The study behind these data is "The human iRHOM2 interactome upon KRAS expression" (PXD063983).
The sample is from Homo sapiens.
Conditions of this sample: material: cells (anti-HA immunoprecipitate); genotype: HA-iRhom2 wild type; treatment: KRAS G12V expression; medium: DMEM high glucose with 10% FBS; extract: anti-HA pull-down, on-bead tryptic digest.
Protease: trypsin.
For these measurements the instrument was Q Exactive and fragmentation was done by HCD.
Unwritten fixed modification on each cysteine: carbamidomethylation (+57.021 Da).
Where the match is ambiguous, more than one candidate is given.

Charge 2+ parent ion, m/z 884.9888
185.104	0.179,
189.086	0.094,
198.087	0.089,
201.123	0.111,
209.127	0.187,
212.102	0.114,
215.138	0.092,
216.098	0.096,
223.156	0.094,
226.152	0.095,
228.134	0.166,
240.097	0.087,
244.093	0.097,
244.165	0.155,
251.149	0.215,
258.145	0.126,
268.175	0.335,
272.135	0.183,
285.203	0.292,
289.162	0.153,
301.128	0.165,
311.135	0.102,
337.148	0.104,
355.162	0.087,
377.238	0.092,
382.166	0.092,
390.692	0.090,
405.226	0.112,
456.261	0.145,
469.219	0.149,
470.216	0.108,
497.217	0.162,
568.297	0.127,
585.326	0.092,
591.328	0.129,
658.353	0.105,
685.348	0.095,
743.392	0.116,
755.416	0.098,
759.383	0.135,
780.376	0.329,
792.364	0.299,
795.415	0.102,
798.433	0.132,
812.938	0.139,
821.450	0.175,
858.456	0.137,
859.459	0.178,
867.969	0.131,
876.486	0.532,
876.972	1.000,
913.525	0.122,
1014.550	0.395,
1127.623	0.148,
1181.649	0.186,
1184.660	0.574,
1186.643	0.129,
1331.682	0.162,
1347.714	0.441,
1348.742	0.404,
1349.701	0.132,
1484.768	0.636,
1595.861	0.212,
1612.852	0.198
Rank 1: KRHYGLGVVGNWLNR (confident, 99%)
Modifications: none
Formula: C80H125N27O19
Calculated monoisotopic mass: 1767.9645 Da
Precursor error: -0.8 ppm
Explained intensity: 44%
Backbone bonds with an ion: 9 of 14
Observed mass: 1767.963 Da
Residues the ladder does not order: K1-R2, G7-V8, G10-N11, W12-L13, N14-R15
Fragment ions:
mz,ion
289.162,y2
759.383,y6
858.456,y7
1014.550,y9
1127.623,y10
1184.660,y11
1347.714,y12
1484.768,y13
285.203,b2
585.326,b4
456.261,b8²⁺
1181.649,b11
591.328,b11²⁺
272.135,y2-NH3
685.348,y5-NH3
268.175,b2-NH3
568.297,b4-NH3
795.415,b7-NH3
1349.701,b12-H2O
876.486,p-NH3²⁺
228.134,internal LN
301.128,internal HY